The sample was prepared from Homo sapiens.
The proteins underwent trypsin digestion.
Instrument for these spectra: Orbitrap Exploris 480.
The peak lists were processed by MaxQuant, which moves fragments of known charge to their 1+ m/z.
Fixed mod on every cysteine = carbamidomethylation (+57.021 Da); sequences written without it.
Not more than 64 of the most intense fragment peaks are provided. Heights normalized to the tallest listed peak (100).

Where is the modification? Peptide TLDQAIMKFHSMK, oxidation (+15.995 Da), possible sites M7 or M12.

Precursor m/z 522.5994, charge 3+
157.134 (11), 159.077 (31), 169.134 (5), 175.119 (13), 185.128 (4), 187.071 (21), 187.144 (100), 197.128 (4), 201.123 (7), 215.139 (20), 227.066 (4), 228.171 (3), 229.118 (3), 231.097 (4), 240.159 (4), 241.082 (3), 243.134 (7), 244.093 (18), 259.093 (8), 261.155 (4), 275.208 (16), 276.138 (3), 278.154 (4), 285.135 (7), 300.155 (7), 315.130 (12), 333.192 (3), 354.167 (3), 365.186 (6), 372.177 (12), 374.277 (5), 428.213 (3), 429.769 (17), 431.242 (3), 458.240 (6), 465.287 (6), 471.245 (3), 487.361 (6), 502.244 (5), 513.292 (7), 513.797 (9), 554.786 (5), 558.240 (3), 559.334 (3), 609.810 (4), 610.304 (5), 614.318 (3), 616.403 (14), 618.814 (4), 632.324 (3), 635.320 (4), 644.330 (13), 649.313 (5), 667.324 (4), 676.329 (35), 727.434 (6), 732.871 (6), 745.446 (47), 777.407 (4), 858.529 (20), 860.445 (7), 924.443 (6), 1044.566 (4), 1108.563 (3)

site: M7 | peptide: TLDQAIM[Oxidation]KFHSMK. With the modification on M7 there is a fit to y3 at 365.186, y4 at 502.244 and y5 at 649.313; with it on M12 there is not.

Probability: 99%
Ion assignments:
187.14,a2
197.13,b2-18
215.14,b2
278.15,y2
315.13,int DQA
365.19,y3
428.21,int LDQA
502.24,y4
554.79,y9^2
609.81,y10-18^2
610.30,y10-17^2
618.81,y10^2
644.33,y11-64^2
649.31,y5
667.32,y11-18^2
676.33,y11^2
732.87,y12^2
777.41,y6
860.45,y7-64
924.44,y7
1044.57,y9-64
1108.56,y9